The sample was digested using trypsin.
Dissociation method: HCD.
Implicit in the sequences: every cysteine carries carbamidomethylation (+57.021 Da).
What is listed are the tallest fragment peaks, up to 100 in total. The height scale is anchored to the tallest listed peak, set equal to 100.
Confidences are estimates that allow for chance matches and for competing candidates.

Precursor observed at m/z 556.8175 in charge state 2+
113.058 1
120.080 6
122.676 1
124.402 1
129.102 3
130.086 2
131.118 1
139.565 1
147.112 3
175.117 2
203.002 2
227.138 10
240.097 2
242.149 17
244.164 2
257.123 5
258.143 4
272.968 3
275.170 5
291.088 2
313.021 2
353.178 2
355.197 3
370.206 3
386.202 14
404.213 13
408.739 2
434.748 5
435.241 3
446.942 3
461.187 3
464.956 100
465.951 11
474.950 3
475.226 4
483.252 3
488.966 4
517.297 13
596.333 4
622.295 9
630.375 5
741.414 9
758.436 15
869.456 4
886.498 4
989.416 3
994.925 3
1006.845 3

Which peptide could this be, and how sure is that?
  [Acetyl]-ALQQLLEQK (confidence 99%)

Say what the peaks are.
147.112 (y1) | 275.170 (y2) | 404.213 (y3) | 517.297 (y4) | 630.375 (y5) | 758.436 (y6) | 886.498 (y7) | 227.138 (b2) | 355.197 (b3) | 483.252 (b4) | 596.333 (b5) | 129.102 (y1-H2O) | 130.086 (y1-NH3) | 258.143 (y2-NH3) | 386.202 (y3-H2O) | 741.414 (y6-NH3) | 434.748 (y7-H2O^2) | 435.241 (y7-NH3^2) | 370.206 (int LQQ)

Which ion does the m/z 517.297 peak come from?
m/z: 517.297 | Ion: y4 | Description: the last 4 residues (LEQK), charge 1+

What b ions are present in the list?
b2, b3, b4 and b5.

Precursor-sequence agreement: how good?
Calc. m/z 556.8191, error -2.9 ppm.

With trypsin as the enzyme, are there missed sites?
None present.